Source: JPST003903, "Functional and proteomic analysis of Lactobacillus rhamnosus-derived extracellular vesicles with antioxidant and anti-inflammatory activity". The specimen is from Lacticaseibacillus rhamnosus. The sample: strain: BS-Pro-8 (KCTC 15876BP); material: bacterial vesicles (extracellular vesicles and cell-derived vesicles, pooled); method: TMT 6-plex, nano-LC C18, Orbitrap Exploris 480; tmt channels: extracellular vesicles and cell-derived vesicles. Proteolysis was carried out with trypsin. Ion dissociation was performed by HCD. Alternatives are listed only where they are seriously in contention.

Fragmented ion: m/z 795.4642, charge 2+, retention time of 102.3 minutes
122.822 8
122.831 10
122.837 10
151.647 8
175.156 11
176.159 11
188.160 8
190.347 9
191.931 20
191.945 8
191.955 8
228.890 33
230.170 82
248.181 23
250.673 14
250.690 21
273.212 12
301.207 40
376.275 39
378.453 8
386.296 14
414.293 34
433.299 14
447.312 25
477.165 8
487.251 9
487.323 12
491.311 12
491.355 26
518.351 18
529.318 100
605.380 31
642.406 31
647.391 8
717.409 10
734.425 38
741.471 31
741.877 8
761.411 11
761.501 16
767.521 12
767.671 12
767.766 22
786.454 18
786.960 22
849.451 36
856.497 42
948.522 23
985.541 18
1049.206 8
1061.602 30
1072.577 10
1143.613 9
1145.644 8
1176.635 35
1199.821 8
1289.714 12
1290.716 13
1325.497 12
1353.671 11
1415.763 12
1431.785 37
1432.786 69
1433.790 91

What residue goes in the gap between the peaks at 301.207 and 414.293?
The two peaks differ by 113.086; this matches leucine or isoleucine (L/I), residue mass 113.084.

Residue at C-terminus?
Lysine (K)

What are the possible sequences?
- [TMT6plex]-AIDLVDESAAK[TMT6plex] (very strong, 99%)

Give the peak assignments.
whole tag (230.170) | a1 (273.212) | b1 (301.207) | y1 (376.275) | a2 (386.296) | b2 (414.293) | y2 (447.312) | y3 (518.351) | b3 (529.318) | y4 (605.380) | b4 (642.406) | y5 (734.425) | b5 (741.471) | precursor-H2O++ (786.454) | precursor-H2O++ 13C (786.960) | y6 (849.451) | b6 (856.497) | y7 (948.522) | b7 (985.541) | y8 (1061.602) | b8 (1072.577) | b9 (1143.613) | y9 (1176.635) | y10 (1289.714) | y10 13C (1290.716)

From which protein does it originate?
ATP-dependent Clp protease ATP-binding subunit (CYJ91_12930, A0AAP8LV19), residues 402 to 412 (other genes whose proteins hold it: 3).

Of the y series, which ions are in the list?
y1, y2, y3, y4, y5, y6, y7, y8, y9 and y10.

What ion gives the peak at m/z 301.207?
The ion observed at m/z 301.207 is b1. It represents the first residue (A), charge 1+.